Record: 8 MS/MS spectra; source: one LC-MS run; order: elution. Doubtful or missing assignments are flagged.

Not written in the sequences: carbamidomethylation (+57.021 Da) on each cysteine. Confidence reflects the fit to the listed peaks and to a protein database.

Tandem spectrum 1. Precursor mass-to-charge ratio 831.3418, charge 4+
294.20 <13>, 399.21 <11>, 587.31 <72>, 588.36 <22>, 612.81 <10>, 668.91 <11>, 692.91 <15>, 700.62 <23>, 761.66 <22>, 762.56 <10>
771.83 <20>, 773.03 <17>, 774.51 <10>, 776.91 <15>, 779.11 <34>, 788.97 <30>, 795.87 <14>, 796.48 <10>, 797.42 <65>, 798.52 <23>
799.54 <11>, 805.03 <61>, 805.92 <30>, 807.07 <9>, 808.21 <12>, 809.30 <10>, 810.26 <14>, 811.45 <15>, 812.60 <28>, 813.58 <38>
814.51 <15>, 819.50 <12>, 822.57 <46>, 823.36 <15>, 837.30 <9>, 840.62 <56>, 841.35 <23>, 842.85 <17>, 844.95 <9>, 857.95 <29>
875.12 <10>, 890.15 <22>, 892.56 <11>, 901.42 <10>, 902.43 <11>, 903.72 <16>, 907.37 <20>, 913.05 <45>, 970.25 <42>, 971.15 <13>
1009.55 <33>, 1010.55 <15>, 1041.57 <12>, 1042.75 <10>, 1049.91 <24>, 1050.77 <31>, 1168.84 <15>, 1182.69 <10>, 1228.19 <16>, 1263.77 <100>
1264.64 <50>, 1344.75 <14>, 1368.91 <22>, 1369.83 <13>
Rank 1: MEYSHEVNSM[Oxidation]CCVASNANHGCAPIPEEGR, probability 50%; alternatively M[Oxidation]EYSHEVNSMCCVASNANHGCAPIPEEGR, probability 45%
The fragments leave the site open.
Marked peaks (best match):
- y5, 587.31
- y5++, 294.20
- y7, 797.42
- y7++, 399.21
- y12++, 668.91
- y14++, 761.66
- y15++, 805.03
- y16++, 840.62
- y17++, 890.15
- y18++, 970.25
- y19++, 1049.91
- b10++, 612.81
- b11++, 692.91
- b13++, 822.57
- b14++, 857.95
- b15++, 901.42
- b18++, 1050.77
- b21++, 1228.19
- b22++, 1263.77
- b22+++, 842.85
- b24++, 1368.91
- b24+++, 913.05
- y19+++ or y6, 700.62
- b15-H2O++ or y24+++, 892.56
- y5 isotope, 588.36
- y7 isotope, 798.52

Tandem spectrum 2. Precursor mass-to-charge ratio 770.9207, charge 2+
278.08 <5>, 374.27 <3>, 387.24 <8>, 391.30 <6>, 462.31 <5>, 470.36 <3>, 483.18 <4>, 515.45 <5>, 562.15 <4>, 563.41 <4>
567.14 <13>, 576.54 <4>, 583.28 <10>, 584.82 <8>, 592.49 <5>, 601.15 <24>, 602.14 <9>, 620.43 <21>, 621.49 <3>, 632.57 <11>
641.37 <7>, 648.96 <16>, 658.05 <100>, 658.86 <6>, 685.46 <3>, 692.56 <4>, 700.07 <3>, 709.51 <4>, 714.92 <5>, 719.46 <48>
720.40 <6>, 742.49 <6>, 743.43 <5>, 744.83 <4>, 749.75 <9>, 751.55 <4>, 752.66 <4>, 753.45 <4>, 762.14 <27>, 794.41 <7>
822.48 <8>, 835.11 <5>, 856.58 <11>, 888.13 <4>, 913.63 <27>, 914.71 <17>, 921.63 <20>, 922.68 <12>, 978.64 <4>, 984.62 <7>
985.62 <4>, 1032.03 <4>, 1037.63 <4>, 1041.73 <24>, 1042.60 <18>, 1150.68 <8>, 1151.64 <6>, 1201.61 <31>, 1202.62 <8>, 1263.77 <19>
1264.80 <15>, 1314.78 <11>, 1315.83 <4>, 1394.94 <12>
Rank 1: LILCGAGHVGTALMK, probability 70%; alternatively LLLCGAGHVGTALMK, probability 30%
The sequence fits with Ile and with Leu.
Marked peaks (best match):
- y3, 391.30
- y4, 462.31
- y5, 563.41
- y6, 620.43
- y7, 719.46
- y8, 856.58
- y9, 913.63
- y10, 984.62
- y11, 1041.73
- y12, 1201.61
- y13, 1314.78
- y13++, 658.05
- b7, 685.46
- b8, 822.48
- b9, 921.63
- b10, 978.64
- b12, 1150.68
- b13, 1263.77
- b13++, 632.57
- b14, 1394.94
- y3-NH3, 374.27
- y13-H2O++, 648.96
- p-H2O++, 762.14
- y6 isotope, 621.49
- y7 isotope, 720.40
- y9 isotope, 914.71
- b9 isotope, 922.68
- y10 isotope, 985.62
- y11 isotope, 1042.60
- b12 isotope, 1151.64
- y12 isotope, 1202.62
- b13 isotope, 1264.80
- y13 isotope, 1315.83

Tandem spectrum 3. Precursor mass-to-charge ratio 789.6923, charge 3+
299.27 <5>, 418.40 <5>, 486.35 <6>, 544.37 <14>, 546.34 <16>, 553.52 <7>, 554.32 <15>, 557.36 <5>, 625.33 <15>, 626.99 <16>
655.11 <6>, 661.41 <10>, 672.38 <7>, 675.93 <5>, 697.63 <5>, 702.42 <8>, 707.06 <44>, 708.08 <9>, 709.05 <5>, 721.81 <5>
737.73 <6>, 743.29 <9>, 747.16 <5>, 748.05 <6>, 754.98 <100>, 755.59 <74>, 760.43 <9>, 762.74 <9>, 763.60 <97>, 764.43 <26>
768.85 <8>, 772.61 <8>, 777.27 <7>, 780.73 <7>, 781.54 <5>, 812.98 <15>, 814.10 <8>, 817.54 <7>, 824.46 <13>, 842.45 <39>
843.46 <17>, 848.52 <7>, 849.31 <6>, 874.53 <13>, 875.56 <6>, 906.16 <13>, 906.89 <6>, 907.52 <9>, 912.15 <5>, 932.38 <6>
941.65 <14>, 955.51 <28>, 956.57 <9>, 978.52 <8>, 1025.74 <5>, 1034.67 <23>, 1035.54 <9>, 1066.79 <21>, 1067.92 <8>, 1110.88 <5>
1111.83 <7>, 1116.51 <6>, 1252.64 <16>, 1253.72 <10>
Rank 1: GELGEADAVLCM[Oxidation]ACGDGVQTVAK, probability 99%
Marked peaks:
- y4, 418.40
- y5, 546.34
- y7, 702.42
- y8, 817.54
- y9, 874.53
- y11++, 553.52
- y12, 1252.64
- y12++, 626.99
- y13++, 707.06
- y14++, 763.60
- y15++, 812.98
- y16++, 848.52
- y17++, 906.16
- y18++, 941.65
- b5, 486.35
- b6, 557.36
- b7, 672.38
- b8, 743.29
- b9, 842.45
- b10, 955.51
- y3-H2O, 299.27
- y11-H2O++, 544.37
- b21-H2O++, 1066.79
- b9-H2O or b16-H2O++, 824.46
- y20++ or y10, 1034.67
- b9 isotope, 843.46
- y9 isotope, 875.56
- b10 isotope, 956.57
- y12 isotope, 1253.72

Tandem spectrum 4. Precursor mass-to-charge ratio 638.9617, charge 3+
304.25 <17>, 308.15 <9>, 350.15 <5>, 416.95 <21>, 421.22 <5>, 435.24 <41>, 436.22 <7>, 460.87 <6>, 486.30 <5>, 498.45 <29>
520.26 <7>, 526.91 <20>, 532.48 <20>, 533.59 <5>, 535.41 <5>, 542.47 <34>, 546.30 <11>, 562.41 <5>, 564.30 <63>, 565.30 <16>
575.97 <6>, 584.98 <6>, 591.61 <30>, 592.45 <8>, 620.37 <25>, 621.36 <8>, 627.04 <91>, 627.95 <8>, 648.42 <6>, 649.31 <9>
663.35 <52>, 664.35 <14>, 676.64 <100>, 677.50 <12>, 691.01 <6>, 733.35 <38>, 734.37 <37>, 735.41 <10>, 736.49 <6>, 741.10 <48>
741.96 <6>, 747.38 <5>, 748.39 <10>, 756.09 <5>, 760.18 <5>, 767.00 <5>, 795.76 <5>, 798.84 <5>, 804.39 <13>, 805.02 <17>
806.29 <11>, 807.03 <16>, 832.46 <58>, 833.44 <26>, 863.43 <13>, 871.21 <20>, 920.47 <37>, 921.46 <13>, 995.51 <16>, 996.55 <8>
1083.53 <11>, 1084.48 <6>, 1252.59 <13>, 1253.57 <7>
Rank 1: FCPSGAIVYGEAVEMER, probability 99%
Marked peaks:
- y2, 304.25
- y3, 435.24
- y4, 564.30
- y5, 663.35
- y6, 734.37
- y7, 863.43
- y8, 920.47
- y8++, 460.87
- y9, 1083.53
- y9++, 542.47
- y11++, 648.42
- y14++, 756.09
- y15++, 804.39
- b2, 308.15
- b6, 620.37
- b7, 733.35
- b8, 832.46
- b8++, 416.95
- b9, 995.51
- b9++, 498.45
- b10++, 526.91
- b12, 1252.59
- b12++, 627.04
- b13++, 676.64
- b14++, 741.10
- b15++, 806.29
- b16++, 871.21
- y4-H2O, 546.30
- b11++ or y10++, 591.61
- y3 isotope, 436.22
- y4 isotope, 565.30
- b6 isotope, 621.36
- y5 isotope, 664.35
- y6 isotope, 735.41
- b8 isotope, 833.44
- y8 isotope, 921.46
- b9 isotope, 996.55
- y9 isotope, 1084.48
- b12 isotope, 1253.57

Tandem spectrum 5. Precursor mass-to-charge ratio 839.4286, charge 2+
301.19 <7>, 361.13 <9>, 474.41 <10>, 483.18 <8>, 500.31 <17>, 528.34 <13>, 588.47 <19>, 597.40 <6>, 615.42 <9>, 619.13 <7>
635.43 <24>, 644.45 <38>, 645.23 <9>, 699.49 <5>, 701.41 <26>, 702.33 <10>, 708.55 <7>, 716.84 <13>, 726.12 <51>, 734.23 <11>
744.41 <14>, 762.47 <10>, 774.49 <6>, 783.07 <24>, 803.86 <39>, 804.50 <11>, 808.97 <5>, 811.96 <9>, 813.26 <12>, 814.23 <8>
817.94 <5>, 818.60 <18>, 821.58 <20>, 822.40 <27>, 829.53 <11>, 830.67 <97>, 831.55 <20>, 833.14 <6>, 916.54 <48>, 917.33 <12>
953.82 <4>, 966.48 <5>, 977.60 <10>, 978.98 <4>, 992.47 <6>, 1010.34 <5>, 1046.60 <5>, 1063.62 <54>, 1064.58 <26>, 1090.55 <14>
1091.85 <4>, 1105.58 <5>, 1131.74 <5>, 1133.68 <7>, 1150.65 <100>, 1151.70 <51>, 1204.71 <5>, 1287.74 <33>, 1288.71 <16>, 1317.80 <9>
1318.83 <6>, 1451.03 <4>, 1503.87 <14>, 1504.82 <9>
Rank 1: LNYHSFSQLNLWR, probability 99%
Marked peaks:
- y2, 361.13
- y3, 474.41
- y4, 588.47
- y5, 701.41
- y6, 829.53
- y7, 916.54
- y8, 1063.62
- y9, 1150.65
- y10, 1287.74
- y10++, 644.45
- y11++, 726.12
- y12++, 783.07
- b4, 528.34
- b5, 615.42
- b6, 762.47
- b8, 977.60
- b9, 1090.55
- b10, 1204.71
- b11, 1317.80
- b12, 1503.87
- y8-NH3, 1046.60
- y9-NH3, 1133.68
- y10-H2O++, 635.43
- b5-H2O, 597.40
- b6-H2O, 744.41
- a4, 500.31
- p-H2O++, 830.67
- y5 isotope, 702.33
- y8 isotope, 1064.58
- y9 isotope, 1151.70
- y10 isotope, 1288.71
- b11 isotope, 1318.83
- b12 isotope, 1504.82

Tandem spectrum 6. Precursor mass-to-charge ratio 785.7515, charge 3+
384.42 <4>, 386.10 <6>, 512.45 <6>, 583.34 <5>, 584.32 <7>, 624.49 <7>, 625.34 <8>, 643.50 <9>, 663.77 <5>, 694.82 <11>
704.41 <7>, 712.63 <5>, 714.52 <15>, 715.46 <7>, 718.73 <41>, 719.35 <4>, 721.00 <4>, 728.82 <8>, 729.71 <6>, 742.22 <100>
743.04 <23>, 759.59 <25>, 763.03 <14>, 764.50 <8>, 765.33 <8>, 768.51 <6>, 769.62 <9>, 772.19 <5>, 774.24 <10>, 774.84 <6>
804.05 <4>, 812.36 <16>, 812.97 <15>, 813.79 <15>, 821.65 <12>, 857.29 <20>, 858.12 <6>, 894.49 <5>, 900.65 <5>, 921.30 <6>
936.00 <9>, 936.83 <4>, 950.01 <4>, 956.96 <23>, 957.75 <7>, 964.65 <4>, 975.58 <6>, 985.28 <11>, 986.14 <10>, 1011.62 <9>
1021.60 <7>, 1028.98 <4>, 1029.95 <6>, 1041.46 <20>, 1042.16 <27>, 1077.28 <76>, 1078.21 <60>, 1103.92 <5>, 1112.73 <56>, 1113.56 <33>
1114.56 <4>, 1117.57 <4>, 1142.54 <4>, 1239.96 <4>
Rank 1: IIGAIGVSGGSVAEDESVAQAGLAAL, probability 90%
Marked peaks:
- y7, 643.50
- y8, 714.52
- y9, 813.79
- y10, 900.65
- b7, 624.49
- b9, 768.51
- b17++, 772.19
- b18++, 821.65
- b19++, 857.29
- b20++, 921.30
- b21++, 956.96
- b22++, 985.28
- b23++, 1041.46
- b24++, 1077.28
- b25++, 1112.73
- y7-H2O, 625.34
- b11-H2O, 894.49
- b17-H2O++, 763.03
- b12 or y11-H2O, 1011.62
- y8 isotope, 715.46

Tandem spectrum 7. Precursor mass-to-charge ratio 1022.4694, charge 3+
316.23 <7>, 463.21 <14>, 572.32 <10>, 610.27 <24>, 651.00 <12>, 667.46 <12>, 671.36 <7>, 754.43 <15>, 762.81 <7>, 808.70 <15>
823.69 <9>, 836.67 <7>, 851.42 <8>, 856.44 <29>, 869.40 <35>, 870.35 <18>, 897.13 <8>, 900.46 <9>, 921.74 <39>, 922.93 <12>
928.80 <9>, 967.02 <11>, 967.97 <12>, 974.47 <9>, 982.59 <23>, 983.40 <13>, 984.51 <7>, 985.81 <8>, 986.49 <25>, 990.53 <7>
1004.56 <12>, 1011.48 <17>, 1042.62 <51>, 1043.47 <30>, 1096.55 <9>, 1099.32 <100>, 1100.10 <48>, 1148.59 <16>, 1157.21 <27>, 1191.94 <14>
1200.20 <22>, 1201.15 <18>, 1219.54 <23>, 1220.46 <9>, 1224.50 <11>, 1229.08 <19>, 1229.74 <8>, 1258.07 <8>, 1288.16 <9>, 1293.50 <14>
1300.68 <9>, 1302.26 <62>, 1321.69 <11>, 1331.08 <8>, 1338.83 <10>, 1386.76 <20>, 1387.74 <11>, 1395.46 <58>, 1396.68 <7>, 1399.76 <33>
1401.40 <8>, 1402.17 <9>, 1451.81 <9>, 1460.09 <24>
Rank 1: VAVSAEGDDEQQAVDTLIELIDSGFGEEE, probability 90%
Marked peaks:
- y4, 463.21
- y5, 610.27
- y6, 667.46
- y7, 754.43
- y8, 869.40
- y9, 982.59
- y11, 1224.50
- b12, 1229.74
- b13, 1300.68
- b14, 1399.76
- b16++, 808.70
- b18++, 921.74
- b20++, 1042.62
- b21++, 1099.32
- b23++, 1200.20
- b24++, 1229.08
- b25++, 1302.26
- b26++, 1331.08
- b27++, 1395.46
- b28++, 1460.09
- y8-H2O, 851.42
- b25-H2O++, 1293.50
- b26-H2O++, 1321.69
- y8 isotope, 870.35
- y9 isotope, 983.40

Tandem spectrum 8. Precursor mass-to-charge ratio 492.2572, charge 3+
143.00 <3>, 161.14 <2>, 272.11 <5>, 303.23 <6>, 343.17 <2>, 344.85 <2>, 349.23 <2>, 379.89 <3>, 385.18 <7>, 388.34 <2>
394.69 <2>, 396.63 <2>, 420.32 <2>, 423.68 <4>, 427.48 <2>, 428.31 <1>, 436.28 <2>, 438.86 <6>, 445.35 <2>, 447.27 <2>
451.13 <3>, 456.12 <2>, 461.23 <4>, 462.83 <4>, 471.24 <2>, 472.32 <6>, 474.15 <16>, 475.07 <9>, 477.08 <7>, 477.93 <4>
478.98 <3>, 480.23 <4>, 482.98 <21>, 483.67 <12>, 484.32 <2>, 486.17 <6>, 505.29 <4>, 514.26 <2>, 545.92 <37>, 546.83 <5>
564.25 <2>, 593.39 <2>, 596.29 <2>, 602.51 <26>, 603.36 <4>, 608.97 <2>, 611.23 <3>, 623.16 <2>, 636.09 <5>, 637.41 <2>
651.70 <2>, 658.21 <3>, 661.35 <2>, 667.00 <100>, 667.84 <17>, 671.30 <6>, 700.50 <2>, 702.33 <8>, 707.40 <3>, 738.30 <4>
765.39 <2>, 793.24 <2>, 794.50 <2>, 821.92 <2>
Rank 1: AAELIMADIEDKR, probability 99%
Marked peaks:
- y2, 303.23
- y7++, 423.68
- y9++, 545.92
- y10++, 602.51
- y11++, 667.00
- y12++, 702.33
- b2, 143.00
- b3, 272.11
- b4, 385.18

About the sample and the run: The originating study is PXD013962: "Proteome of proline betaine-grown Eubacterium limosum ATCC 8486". Source species: Eubacterium limosum. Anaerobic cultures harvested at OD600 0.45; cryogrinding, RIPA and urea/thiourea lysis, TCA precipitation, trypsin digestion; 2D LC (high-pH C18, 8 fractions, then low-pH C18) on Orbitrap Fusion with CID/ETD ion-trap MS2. Recorded for this sample: strain: ATCC 8486; material: cells; medium: defined medium with 50 mM proline betaine; treatment: growth substrate proline betaine. The digest was prepared with trypsin. Instrument used: Orbitrap Fusion. Expect fragment mass errors of up to 0.5 m/z.